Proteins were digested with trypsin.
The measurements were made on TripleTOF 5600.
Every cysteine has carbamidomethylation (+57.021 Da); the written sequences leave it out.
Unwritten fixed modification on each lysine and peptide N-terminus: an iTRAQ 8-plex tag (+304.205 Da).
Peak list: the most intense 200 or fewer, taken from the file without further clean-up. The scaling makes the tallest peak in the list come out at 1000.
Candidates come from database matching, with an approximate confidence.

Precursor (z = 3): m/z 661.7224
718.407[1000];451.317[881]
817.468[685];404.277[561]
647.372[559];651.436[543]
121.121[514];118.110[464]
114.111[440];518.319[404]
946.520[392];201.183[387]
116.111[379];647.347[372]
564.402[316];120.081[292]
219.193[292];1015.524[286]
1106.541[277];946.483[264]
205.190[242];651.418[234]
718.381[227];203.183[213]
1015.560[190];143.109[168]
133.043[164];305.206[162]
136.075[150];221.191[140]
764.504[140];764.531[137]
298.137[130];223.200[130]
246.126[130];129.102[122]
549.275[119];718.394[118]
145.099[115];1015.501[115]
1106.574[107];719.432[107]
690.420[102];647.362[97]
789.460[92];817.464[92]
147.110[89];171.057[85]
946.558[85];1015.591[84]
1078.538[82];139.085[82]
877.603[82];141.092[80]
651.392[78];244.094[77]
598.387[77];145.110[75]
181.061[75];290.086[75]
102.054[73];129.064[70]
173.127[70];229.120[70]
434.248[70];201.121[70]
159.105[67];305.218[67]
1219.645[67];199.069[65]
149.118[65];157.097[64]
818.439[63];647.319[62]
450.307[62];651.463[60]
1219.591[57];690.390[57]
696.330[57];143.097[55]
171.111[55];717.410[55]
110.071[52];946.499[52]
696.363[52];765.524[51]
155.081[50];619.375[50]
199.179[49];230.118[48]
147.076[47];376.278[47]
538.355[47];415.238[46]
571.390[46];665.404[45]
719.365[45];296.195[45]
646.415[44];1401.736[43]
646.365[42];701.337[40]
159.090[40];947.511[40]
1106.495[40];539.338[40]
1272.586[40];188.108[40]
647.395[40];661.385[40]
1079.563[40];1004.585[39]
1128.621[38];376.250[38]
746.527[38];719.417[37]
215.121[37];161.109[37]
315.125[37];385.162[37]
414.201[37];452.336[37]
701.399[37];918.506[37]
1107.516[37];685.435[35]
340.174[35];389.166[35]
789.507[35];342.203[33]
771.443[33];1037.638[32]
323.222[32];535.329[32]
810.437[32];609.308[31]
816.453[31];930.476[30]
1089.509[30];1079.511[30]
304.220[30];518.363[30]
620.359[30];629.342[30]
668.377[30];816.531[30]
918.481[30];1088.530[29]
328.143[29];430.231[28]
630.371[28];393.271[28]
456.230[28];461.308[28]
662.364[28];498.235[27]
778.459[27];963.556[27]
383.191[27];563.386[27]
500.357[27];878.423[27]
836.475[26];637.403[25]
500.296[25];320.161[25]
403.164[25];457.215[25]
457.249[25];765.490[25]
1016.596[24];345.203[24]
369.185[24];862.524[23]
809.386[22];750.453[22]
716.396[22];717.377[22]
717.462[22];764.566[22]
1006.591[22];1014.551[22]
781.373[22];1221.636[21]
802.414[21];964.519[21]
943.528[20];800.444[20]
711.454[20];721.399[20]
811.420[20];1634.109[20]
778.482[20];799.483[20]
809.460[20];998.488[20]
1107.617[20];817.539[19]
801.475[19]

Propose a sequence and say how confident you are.
1. VNEAVECLLSLK [0.90]

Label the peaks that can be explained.
718.407: b4
451.317: y1
817.468: b5
404.277: b1
651.436: y3
121.121: reporter
118.110: reporter
114.111: reporter
518.319: b2
946.520: b6
116.111: reporter
564.402: y2
1106.541: b7
133.043: imm C(cam)
764.531: y4
647.362: b3
877.603: y5
102.054: imm E
1219.645: b8
619.375: a3
1401.736: b10-H2O
414.201: internal-NEAV
1037.638: y6
1089.509: b7-NH3
1088.530: b7-H2O
403.164: internal-ECL
800.444: b5-NH3

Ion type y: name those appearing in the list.
y1, y2, y3, y4, y5 and y6.

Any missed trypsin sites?
No site was missed.

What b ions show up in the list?
b1, b2, b3, b4, b5, b6, b7 and b8.

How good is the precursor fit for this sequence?
The theoretical value, m/z 661.7183, yields a relative error of +6.1 ppm.